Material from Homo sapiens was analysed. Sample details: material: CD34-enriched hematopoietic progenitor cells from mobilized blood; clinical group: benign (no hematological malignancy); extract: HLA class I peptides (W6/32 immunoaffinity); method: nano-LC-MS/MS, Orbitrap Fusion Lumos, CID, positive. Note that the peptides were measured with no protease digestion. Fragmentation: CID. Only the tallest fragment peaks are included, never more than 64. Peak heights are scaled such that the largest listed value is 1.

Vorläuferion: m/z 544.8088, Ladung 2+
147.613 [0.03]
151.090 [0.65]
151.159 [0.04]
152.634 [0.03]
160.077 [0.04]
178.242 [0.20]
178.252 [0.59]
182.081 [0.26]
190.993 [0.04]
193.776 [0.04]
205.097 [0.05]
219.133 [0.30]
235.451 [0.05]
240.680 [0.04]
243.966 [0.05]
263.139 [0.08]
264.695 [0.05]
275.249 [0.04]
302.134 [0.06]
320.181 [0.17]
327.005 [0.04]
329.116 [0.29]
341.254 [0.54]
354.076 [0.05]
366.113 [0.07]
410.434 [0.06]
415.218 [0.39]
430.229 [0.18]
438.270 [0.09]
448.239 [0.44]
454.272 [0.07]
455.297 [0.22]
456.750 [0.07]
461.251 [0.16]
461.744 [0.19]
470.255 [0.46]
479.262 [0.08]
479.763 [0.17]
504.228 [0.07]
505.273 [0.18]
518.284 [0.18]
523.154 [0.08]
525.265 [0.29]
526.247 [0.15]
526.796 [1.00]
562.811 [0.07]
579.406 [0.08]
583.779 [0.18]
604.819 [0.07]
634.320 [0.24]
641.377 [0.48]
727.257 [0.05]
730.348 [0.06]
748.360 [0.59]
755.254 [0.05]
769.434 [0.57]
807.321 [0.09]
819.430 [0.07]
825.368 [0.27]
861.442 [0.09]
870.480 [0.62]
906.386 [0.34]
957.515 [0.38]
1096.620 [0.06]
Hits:
* KVINWQTSL | confident, 99%
Elemental formula: C50H81N13O14; Monoisotopic mass: 1087.6026 Da; Precursor mass error: +0.4 ppm; Explained intensity: 43%; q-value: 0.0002; Organism: Homo sapiens; Measured neutral mass: 1087.603 Da
Matched peaks: 219.133 -> y2 | 320.181 -> y3 | 341.254 -> b3 | 430.229 -> y4-H2O | 438.270 -> b4-NH3 | 448.239 -> y4 | 455.297 -> b4 | 470.255 -> b8-H2O 2+ | 479.262 -> b8 2+ | 634.320 -> y5 | 641.377 -> b5 | 730.348 -> y6-H2O | 748.360 -> y6 | 769.434 -> b6 | 861.442 -> y7 | 870.480 -> b7 | 957.515 -> b8